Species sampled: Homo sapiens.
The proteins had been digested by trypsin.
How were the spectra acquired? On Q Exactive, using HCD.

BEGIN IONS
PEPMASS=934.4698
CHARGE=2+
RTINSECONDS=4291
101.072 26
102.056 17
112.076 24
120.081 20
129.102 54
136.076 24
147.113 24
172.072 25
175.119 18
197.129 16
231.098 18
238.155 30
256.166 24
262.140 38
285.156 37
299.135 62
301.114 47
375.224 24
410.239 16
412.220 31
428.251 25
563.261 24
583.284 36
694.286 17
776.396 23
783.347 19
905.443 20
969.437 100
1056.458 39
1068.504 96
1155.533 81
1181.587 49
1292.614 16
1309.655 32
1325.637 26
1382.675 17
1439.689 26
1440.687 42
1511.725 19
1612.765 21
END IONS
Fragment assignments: 147.113 y1, 262.140 y2, 375.224 y3, 776.396 y6, 905.443 y7, 1068.504 y8, 1181.587 y9, 1309.655 y10, 1440.687 y11, 1511.725 y12, 1612.765 y13, 256.166 b2, 428.251 b4, 1292.614 y10-NH3, 238.155 b2-H2O, 410.239 b4-H2O, 129.102 a1, 101.072 Q immonium, 102.056 E immonium, 136.076 Y immonium
Peptide: [+27.9949]-KVTAMQLYEC[+57.0215]QLIDK
Est. probability: 40%
Runners-up: K[+27.9949]VTAMQLYEC[+57.0215]QLIDK [40%]; other [20%]
Too few site-determining ions to place the modification firmly.
From protein: Desmoplakin (DSP, P15924); Protein positions: 1974-1988; Species: Homo sapiens